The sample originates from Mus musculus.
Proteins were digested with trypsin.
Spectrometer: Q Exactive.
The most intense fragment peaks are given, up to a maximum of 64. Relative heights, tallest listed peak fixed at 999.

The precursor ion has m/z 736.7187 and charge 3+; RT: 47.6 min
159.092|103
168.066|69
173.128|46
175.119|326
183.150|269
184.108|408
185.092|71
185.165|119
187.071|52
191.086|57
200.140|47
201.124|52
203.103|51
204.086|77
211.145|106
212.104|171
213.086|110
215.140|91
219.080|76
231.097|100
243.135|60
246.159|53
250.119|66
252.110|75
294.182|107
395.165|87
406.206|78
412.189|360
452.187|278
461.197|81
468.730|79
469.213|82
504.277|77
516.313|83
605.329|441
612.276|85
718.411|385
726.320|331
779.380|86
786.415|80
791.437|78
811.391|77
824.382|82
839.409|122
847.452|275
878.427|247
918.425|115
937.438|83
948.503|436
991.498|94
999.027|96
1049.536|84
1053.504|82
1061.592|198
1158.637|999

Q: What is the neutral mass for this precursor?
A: The value is 2207.134 Da, the product of (m/z − 1.00728) and 3.

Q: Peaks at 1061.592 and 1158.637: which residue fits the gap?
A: The two peaks differ by 97.045; this matches proline (P), residue mass 97.053.

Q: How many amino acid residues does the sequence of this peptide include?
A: 19 residues.

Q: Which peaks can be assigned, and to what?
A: internal TV-CO at 173.128, y1 at 175.119, internal IP-CO at 183.150, a2 at 184.108, internal PD-CO at 185.092, internal TV at 201.124, internal TE-CO at 203.103, internal IP at 211.145, b2 at 212.104, internal PD at 213.086, internal LT at 215.140, internal TE at 231.097, internal EL at 243.135, internal HN at 252.110, b7²⁺ at 412.189, b8²⁺ at 469.213, y4 at 504.277, y5 at 605.329, internal PDVYH at 612.276, y6 at 718.411, internal PDVYHN at 726.320, y7 at 847.452, y8 at 948.503, y17²⁺ at 999.027, y9 at 1061.592, y10 at 1158.637

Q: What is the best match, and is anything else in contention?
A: NPPDVYHNIPLTELTVTER, 0.99